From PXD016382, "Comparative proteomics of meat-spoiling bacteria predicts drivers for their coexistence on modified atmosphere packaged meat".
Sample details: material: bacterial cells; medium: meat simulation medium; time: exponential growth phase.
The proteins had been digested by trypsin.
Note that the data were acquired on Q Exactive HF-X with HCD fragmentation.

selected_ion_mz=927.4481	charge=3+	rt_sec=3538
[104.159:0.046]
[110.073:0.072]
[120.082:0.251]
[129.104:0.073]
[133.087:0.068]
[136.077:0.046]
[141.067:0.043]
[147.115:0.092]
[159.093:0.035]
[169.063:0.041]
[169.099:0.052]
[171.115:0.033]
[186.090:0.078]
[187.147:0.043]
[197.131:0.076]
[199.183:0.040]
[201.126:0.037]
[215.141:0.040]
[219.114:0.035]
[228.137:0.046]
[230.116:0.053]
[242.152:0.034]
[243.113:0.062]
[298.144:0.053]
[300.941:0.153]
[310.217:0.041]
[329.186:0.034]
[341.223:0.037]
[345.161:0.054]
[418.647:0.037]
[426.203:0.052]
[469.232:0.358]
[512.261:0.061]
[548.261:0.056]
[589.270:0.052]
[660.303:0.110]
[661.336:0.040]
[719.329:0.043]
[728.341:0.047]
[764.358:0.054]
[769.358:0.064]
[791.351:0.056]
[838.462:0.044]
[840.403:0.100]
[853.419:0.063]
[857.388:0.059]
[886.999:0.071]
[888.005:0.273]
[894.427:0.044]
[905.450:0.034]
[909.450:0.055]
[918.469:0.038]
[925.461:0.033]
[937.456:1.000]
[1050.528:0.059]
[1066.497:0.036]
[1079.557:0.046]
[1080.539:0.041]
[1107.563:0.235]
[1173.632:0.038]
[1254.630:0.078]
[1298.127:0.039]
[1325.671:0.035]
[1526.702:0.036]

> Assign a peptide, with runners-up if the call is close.
ANGFNVLHPM(ox)GWDAFGLPAEQYAMK 99%

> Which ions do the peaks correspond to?
110.073 [imm. H], 120.082 [imm. F], 129.104 [y1-H2O], 136.077 [imm. Y], 147.115 [y1], 159.093 [imm. W], 169.063 [b2-NH3], 169.099 [int PA], 171.115 [int GL], 186.090 [b2], 219.114 [int AF], 243.113 [b3], 298.144 [int PAE], 426.203 [int PAEQ], 469.232 [y8(2+)], 512.261 [y4], 589.270 [int PAEQY], 660.303 [int PAEQYA], 719.329 [b13-H2O(2+)], 728.341 [b13(2+)], 769.358 [y6], 840.403 [y7], 857.388 [b16-NH3(2+)], 937.456 [y8], 1107.563 [y10], 1254.630 [y11], 1298.127 [y23(2+)], 1325.671 [y12], 1526.702 [b14]

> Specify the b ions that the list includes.
b2, b3, b13 and b14.

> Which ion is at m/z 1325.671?
m/z 1325.671 is identified as y12, representing the last 12 residues (AFGLPAEQYAMK), charge 1+.